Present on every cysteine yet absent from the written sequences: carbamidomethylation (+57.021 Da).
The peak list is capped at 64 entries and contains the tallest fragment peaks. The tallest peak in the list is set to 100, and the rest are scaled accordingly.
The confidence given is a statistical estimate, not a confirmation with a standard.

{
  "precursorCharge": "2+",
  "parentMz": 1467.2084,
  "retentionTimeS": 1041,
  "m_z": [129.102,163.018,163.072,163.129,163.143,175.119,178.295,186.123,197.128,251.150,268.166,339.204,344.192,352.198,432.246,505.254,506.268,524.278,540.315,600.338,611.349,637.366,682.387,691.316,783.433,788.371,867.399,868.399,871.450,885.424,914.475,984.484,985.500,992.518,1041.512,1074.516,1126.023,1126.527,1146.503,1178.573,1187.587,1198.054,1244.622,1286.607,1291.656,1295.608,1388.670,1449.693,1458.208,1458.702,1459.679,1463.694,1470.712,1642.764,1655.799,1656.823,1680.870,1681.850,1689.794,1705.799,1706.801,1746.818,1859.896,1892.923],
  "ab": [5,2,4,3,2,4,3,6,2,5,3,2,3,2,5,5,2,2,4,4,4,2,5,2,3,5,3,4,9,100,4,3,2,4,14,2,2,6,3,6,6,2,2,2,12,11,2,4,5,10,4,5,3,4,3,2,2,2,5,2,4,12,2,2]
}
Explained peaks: y1 (175.119), internal GK (186.123), internal PV (197.128), internal LH (251.150), internal PVA (268.166), internal PVAA (339.204), b4 (344.192), y4 (505.254), b6 (540.315), b7 (611.349), b8 (682.387), y6 (691.316), b9 (783.433), y7 (788.371), y8-H2O (867.399), y8-NH3 (868.399), y8 (885.424), b10 (914.475), y9 (984.484), y10 (1041.512), b11 (1074.516), y21++ (1126.527), y11 (1178.573), b12 (1187.587), b13 (1244.622), y12 (1291.656), y25++ (1295.608), y13-H2O (1388.670), precursor-H2O++ (1458.208), precursor-NH3++ (1458.702), y14 (1463.694), b15 (1470.712), b17 (1642.764), y16 (1689.794), y17 (1746.818), y18 (1859.896), b19 (1892.923)
Proposed sequence: ASGKPVAATMCIGPEGDLHGVPPGECAVR - very high
Modifications: only the fixed ones
Elemental formula: C123H201N37O40S3
Theoretical neutral mass: 2932.3994 Da
Precursor mass error: +1.0 ppm
Share of listed intensity explained: 77%
Protein: Betaine--homocysteine S-methyltransferase 1 (Bhmt, O35490)
Location: 176-204
Order not shown by the fragments: A1-K4, P5-V6, P14-E15, G16-D17, G24-E25, C26-V28

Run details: Organism: Mus musculus. Recorded for this sample: material: chromatoid body from testis; genotype: Smg6 germ-cell conditional knockout (Ngn3-Cre); extract: DDX4 immunoprecipitation (chromatoid body isolation). Digest: trypsin. Fragmentation was carried out by HCD, with LTQ Orbitrap Elite as the instrument.